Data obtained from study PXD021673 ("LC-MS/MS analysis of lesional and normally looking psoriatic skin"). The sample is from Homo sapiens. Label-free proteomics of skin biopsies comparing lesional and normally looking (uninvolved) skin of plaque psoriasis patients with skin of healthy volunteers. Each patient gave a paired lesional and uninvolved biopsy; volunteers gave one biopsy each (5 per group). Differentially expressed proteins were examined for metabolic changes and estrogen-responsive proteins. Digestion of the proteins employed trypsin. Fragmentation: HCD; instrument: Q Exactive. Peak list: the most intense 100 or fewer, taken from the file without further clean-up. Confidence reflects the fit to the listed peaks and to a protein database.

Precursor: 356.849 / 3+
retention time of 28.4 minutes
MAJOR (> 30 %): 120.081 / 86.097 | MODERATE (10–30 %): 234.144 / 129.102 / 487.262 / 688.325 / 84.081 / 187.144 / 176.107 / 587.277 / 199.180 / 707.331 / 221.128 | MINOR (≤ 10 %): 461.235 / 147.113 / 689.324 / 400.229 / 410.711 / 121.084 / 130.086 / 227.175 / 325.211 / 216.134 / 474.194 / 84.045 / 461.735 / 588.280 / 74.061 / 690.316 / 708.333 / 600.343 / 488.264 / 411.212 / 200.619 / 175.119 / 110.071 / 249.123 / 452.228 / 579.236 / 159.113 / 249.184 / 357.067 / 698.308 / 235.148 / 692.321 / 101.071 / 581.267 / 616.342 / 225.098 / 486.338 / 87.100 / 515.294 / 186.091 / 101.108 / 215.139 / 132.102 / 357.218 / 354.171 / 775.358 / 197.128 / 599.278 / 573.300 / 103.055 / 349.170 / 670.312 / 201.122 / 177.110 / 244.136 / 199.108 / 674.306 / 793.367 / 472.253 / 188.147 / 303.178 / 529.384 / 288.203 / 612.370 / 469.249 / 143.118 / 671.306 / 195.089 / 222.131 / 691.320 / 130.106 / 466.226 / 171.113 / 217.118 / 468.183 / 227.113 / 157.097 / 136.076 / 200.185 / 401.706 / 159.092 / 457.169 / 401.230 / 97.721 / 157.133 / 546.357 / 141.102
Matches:
* FTISRDDSK (prob. 98%)
Mods: none
Theoretical neutral mass: 1067.5247 Da
Stretches of unproven order: S4-D6
Marked peaks: Imm-F = 120.081 | Imm-L/I = 86.097 | y2+ = 234.144 | y1-H2O+ = 129.102 | Imm-K-NH3 = 84.081 | int(TI-CO) = 187.144 | y6+ = 707.331 | a2+ = 221.128 | y8++ = 461.235 | y1+ = 147.113 | y7++ = 410.711 | Imm-F isotope = 121.084 | y1-NH3+ = 130.086 | y2-H2O+ = 216.134 | int(SRDD) = 474.194 | y8++ isotope = 461.735 | y1++ = 74.061 | y6+ isotope = 708.333 | y7++ isotope = 411.212 | b2+ = 249.123 | y8-H2O++ = 452.228 | y2+ isotope = 235.148 | Imm-L/I isotope = 87.100 | Imm-K = 101.108 | int(TI) = 215.139 | y6++ = 354.171 | int(TI-H2O) = 197.128 | y3+ = 349.170 | int(IS) = 201.122 | int(ISRD) = 472.253 | int(TI-CO) isotope = 188.147 | a2+ isotope = 222.131 | y1-H2O+ isotope = 130.106 | y2-NH3+ = 217.118 | y7-H2O++ = 401.706
Likely also present: LLSPGAR, charge 2, m/z 357.22; its peaks: y1+ = 175.119 | b2+ = 227.175 | y3+ = 303.178 | y4+ = 400.229 | y5+ = 487.262 | y6+ = 600.343